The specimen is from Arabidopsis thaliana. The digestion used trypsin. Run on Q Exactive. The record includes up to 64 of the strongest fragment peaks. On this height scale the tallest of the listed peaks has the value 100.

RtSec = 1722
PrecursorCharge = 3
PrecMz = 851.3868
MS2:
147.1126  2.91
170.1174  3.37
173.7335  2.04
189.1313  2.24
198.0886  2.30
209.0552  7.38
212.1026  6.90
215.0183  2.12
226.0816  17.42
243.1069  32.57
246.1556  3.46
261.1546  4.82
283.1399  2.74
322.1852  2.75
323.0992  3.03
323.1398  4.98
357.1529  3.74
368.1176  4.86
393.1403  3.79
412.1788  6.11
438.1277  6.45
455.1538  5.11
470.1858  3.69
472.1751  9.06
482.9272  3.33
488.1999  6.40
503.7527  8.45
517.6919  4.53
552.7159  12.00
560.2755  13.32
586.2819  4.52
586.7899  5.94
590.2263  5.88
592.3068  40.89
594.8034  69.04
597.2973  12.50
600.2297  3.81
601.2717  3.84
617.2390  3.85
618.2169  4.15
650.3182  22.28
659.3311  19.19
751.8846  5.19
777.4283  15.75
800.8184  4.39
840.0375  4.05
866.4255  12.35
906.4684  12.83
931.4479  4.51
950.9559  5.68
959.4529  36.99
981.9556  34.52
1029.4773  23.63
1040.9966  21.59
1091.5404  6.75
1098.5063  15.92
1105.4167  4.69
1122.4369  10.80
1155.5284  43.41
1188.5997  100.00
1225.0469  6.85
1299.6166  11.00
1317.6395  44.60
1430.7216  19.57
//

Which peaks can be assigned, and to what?
* 147.1126 = y1
* 261.1546 = y2
* 592.3068 = y5
* 777.4283 = y7
* 906.4684 = y8
* 1091.5404 = y10
* 1188.5997 = y11
* 594.8034 = y11++
* 1317.6395 = y12
* 659.3311 = y12++
* 1430.7216 = y13
* 866.4255 = y16++
* 959.4529 = y18++
* 1040.9966 = y19++
* 1098.5063 = y20++
* 1155.5284 = y21++
* 243.1069 = b2
* 357.1529 = b3
* 472.1751 = b4
* 1122.4369 = b10
* 586.2819 = y11-NH3++
* 1299.6166 = y12-H2O
* 650.3182 = y12-H2O++
* 950.9559 = y18-NH3++
* 226.0816 = b2-NH3
* 455.1538 = b4-NH3
* 617.2390 = b5-H2O
* 618.2169 = b5-NH3
* 1105.4167 = b10-NH3
* 212.1026 = internal-PN
* 283.1399 = internal-PNA
* 393.1403 = internal-NDY
* 412.1788 = internal-EPNA
* 597.2973 = internal-PNAEGK

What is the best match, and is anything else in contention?
1) NQNDYGEETAIEPNAEGKPAYNK (very high, 99%)

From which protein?
Decapping 5-like protein (DCP5-L, Q9FH77), residues 456 to 478 (shared; other genes: 4).

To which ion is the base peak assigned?
The signal at m/z 1188.5997 corresponds to y11, namely the last 11 residues (PNAEGKPAYNK), charge 1+.

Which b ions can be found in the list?
b2, b3, b4 and b10.

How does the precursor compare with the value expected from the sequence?
The calculated value is m/z 851.3894, and the resulting error is -3.0 ppm.